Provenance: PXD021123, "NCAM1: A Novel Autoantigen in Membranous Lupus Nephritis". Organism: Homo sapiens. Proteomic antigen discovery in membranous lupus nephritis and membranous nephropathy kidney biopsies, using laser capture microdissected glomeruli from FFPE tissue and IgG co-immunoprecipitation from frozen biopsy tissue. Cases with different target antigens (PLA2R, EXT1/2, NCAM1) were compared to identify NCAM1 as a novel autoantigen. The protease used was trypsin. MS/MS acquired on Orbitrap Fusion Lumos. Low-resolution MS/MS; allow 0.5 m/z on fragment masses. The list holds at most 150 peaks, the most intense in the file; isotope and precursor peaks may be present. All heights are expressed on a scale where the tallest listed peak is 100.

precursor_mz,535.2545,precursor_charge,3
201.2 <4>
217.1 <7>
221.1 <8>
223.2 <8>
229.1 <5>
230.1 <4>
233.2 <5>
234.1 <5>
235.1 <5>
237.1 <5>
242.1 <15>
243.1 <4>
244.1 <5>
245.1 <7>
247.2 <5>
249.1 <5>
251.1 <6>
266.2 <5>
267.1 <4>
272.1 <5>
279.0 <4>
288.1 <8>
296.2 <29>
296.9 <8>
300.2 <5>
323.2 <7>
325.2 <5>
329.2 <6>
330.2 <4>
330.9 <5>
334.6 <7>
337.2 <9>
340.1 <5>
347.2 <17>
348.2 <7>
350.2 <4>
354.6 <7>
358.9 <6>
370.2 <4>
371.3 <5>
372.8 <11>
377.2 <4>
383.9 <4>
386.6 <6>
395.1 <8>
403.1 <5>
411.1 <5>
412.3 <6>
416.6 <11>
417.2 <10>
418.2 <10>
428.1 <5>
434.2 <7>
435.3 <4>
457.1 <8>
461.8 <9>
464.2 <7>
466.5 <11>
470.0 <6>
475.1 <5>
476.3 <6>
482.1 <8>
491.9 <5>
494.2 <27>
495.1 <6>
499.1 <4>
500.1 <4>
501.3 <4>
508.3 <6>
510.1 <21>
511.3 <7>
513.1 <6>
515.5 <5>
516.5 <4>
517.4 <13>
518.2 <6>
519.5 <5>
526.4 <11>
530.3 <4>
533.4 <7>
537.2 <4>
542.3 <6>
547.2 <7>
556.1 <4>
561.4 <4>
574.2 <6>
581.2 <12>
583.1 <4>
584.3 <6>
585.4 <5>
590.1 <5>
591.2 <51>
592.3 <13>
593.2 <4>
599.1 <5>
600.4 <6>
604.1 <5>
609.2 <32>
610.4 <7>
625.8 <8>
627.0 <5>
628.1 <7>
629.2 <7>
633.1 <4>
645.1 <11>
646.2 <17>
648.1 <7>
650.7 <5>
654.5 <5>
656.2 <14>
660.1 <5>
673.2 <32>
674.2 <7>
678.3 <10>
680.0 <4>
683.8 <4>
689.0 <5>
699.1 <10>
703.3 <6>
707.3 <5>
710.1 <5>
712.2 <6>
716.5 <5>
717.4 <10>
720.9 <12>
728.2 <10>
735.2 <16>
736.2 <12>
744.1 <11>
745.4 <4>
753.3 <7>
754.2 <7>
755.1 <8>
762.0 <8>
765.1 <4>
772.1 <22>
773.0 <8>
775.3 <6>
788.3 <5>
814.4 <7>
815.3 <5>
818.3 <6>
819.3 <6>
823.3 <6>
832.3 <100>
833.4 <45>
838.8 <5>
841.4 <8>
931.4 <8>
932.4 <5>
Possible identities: {"RDQEGSVGPSDFGPR": "95%"}
Modifications: none | Calculated monoisotopic mass: 1602.7386 Da | Mass error: +1.9 ppm | Share of listed intensity explained: 31% | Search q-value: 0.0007 | Measured neutral mass: 1602.742 Da | Residues whose order the peaks leave open: R1-G5, G8-P9, G13-R15
Marked peaks: y5²⁺ at 296.2; y3 at 329.2; b6²⁺ at 337.2; y8²⁺ at 416.6; y9²⁺ at 466.5; y4 at 476.3; y10²⁺ at 510.1; y5 at 591.2; y5 isotope at 592.3; b6-NH3 at 656.2; b6 at 673.2; b6 isotope at 674.2; y6 at 678.3; b7 at 772.1; b7 isotope at 773.0; y8 at 832.3; y8 isotope at 833.4; y9 at 931.4; y9 isotope at 932.4